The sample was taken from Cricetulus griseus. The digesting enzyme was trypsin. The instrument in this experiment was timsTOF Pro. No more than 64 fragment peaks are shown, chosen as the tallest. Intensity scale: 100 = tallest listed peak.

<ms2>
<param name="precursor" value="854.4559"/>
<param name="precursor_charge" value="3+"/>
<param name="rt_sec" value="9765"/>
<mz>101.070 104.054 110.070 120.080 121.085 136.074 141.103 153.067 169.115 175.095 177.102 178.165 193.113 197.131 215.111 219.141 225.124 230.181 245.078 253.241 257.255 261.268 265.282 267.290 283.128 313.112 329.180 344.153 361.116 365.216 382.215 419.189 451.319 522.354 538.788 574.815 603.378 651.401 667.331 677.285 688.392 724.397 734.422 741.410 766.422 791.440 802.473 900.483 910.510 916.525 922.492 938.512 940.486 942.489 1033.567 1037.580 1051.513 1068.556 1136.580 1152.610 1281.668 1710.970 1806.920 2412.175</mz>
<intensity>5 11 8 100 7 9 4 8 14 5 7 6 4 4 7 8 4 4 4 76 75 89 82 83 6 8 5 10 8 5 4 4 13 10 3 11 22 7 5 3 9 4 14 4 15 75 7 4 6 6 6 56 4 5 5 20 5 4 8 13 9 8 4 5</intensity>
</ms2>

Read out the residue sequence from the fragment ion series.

The precursor at m/z 854.4559, charge 3+, has a neutral mass of 2560.346 Da.

For the y series, read from the C-terminus and start from water plus a proton (19.018):
y1 451.319: +432.301 = K(+304.21)
y2 522.354: +71.035 = A
y3 651.401: +129.047 = E
y4 766.422: +115.021 = D
y6 940.486: +174.064 = a gap consistent with S + S
y7 1068.556: +128.070 = Q
MH+ minus the last y ion: 1492.80 = a gap, left open

b series, N-terminal end first, starting from the mass of a proton (1.007):
b? 603.378: +602.371 = a gap, left open
b? 734.422: +131.044 = M
b? 791.440: +57.018 = G
b? 938.512: +147.072 = F
b? 1037.580: +99.068 = V
b? 1152.610: +115.030 = D
b? 1281.668: +129.058 = E

From b 1281.668, y 1068.556 and the neutral mass: 212.14 = possibly L/I + V (order not shown)

That gives <602.371>MGFVDE<212.14>Q<174.064>DEAK[+304.2071]; these steps do not settle the rest.

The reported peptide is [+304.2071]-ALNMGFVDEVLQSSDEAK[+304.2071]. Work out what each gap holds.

602.371: [+304.2071]-ALN, 602.371 by calculation
212.14: VL, 212.152 by calculation
174.064: SS, 174.064 by calculation
Its calculated mass is 2560.334 Da, and the precursor gives 2560.346.

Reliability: 99%
Interpreted peaks: 120.080: immonium F, 791.440: b5, 938.512: b6, 603.378: b3, 1037.580: b7, 766.422: y4, 734.422: b4, 1152.610: b8, 451.319: y1, 104.054: immonium M, 522.354: y2, 1281.668: b9, 651.401: y3, 121.085: immonium F isotope, 910.510: a6, 922.492: y6-H2O, 1051.513: y7-NH3, 101.070: immonium Q, 329.180: int LQS, 1068.556: y7, 940.486: y6